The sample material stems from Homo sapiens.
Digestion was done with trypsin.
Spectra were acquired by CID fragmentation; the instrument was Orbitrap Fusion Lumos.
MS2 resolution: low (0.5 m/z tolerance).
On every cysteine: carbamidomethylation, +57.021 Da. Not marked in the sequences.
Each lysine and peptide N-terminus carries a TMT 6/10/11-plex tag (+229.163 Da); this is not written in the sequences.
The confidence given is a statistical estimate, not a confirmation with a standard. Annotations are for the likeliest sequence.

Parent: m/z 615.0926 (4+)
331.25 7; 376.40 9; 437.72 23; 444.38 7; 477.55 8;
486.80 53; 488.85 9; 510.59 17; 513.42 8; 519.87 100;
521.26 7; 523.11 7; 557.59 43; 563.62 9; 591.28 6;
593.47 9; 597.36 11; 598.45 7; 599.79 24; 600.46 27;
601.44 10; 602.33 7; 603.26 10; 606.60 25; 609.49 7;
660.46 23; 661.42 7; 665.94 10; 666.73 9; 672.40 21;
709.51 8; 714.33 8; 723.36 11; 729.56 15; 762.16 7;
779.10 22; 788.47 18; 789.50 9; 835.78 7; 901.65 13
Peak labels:
mz,ion
331.25,y3
444.38,y4
486.80,b8^3
519.87,b9^3
523.11,b5^2
557.59,b10^3
660.46,y6
661.42,y6 M+1
672.40,b13^3
729.56,b8^2
779.10,b9^2
788.47,y7
789.50,y7 M+1
835.78,b10^2
901.65,y8
Top candidate: DQDKVHEFVLQSELGVR (secure, 99%)
Modified residues: only the fixed ones; Chemical formula: C103[13C]8H179N27[15N]2O33; Error: -0.7 ppm; Bonds covered: 7 of 16; Organism: Homo sapiens; Order not shown by the fragments: D1-V5, H6-F8, S12-E13, G15-R17